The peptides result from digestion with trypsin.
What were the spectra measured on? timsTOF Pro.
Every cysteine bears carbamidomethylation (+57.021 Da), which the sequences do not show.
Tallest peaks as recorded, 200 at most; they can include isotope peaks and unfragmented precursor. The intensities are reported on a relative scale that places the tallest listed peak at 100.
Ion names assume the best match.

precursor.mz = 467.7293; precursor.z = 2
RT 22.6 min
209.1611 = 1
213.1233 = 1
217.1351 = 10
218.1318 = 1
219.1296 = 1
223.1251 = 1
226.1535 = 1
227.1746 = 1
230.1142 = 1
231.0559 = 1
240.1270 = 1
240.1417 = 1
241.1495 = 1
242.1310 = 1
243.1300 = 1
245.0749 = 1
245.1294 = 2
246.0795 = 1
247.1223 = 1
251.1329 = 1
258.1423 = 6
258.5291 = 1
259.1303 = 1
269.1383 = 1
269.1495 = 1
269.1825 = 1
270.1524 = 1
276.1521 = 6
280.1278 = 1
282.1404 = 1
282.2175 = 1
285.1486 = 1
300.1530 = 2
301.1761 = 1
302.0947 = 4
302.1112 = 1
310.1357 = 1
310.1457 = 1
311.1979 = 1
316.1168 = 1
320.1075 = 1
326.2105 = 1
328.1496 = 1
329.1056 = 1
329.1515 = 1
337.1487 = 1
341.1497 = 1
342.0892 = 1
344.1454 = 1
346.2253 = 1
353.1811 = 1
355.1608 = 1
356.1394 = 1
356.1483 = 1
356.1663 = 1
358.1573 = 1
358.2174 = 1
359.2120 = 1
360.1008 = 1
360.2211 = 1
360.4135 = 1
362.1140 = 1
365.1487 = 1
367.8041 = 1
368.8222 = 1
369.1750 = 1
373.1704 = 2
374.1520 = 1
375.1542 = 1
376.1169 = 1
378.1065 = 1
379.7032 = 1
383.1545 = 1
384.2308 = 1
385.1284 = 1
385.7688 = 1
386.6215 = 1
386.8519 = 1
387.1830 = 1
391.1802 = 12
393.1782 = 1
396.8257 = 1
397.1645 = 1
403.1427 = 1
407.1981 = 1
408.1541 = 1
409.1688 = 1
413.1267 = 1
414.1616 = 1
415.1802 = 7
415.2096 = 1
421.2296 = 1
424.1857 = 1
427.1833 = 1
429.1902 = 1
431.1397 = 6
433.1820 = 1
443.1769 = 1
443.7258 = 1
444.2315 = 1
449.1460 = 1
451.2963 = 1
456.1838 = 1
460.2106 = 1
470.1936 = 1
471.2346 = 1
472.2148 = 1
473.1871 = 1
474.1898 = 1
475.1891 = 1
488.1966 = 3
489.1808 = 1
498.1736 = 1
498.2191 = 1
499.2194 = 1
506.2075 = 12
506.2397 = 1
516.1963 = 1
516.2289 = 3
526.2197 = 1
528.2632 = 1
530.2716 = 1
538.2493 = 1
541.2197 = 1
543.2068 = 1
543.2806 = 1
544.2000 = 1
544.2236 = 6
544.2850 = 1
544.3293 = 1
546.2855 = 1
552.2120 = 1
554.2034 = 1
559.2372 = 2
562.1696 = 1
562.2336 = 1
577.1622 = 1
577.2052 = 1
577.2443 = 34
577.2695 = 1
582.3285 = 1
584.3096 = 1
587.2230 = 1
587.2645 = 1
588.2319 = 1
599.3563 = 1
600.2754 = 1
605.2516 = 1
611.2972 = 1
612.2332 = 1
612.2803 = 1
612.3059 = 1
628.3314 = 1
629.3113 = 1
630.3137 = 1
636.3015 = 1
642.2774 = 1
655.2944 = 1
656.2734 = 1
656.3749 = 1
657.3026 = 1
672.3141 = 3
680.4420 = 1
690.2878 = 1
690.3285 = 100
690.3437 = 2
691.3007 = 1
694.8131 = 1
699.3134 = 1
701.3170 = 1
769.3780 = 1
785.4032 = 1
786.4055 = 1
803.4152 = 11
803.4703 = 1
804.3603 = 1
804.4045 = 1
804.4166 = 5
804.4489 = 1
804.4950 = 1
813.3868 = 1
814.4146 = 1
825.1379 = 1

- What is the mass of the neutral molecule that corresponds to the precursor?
  Mass (neutral) 933.444 Da, computed as (m/z − 1.00728) × 2.

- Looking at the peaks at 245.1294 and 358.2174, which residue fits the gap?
  The gap equals 113.0880 and corresponds to leucine or isoleucine (L/I), which has a residue mass of 113.0841.

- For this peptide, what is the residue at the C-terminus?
  Lysine [K].

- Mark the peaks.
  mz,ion
217.1351,a2
227.1746,internal IL
245.0749,internal DE
245.1294,b2
258.1423,y2-18
259.1303,y2-17
276.1521,y2
300.1530,internal LAD
302.0947,internal ADD
342.0892,internal DDE-18
358.2174,b3
360.1008,internal DDE
373.1704,y3-18
374.1520,y3-17
391.1802,y3
415.1802,internal LADD
431.1397,internal ADDE
488.1966,y4-18
489.1808,y4-17
506.2075,y4
544.2850,b5
559.2372,y5-18
577.2443,y5
672.3141,y6-18
690.3285,y6
785.4032,y7-18
786.4055,y7-18 isotope
803.4152,y7

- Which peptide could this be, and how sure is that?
  MILADDEK
Match confidence: high, 99%